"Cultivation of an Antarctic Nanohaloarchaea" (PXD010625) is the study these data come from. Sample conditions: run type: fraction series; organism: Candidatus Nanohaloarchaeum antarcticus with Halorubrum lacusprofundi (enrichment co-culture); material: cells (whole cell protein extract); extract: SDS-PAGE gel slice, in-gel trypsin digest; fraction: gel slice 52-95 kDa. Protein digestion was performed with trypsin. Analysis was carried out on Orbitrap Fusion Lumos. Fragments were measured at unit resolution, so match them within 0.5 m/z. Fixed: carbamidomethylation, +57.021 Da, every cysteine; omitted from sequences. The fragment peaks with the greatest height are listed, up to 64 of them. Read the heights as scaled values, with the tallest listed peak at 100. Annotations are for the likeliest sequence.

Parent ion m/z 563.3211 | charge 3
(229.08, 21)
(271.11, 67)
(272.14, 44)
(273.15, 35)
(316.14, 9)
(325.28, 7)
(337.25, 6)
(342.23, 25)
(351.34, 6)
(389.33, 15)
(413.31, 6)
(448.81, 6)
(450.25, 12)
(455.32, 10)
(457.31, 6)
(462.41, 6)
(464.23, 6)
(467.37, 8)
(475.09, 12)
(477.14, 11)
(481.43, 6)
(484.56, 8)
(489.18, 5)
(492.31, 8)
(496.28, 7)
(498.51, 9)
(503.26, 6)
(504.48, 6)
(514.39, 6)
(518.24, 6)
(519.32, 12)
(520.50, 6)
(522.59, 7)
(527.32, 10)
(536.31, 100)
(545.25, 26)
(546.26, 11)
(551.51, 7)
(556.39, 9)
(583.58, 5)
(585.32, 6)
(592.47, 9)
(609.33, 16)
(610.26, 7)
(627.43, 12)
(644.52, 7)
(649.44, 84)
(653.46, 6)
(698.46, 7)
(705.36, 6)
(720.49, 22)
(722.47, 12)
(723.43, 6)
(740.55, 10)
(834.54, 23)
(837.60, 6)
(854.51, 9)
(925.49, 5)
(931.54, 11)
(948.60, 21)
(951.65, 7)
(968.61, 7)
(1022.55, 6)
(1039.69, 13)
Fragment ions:
389.33 → y3 +TLR
536.31 → y4 +F
649.44 → y5 +I
720.49 → y6 +A
834.54 → y7 +N
948.60 → y8 +N
475.09 → y8++
229.08 → b2 +NN
342.23 → b3 +L
455.32 → b4 +L
556.39 → b5 +T
627.43 → b6 +A
740.55 → b7 +L
854.51 → b8 +N
968.61 → b9 +N
1039.69 → b10 +A
519.32 → y4-NH3
931.54 → y8-NH3
722.47 → b7-H2O
1022.55 → b10-NH3
Possible sequences:
- NNLLTALNNAIFTLR (confidence 99%)
PTMs: none
Theoretical neutral mass: 1686.9417 Da
Error: -0.1 ppm
Bond coverage: 11 of 14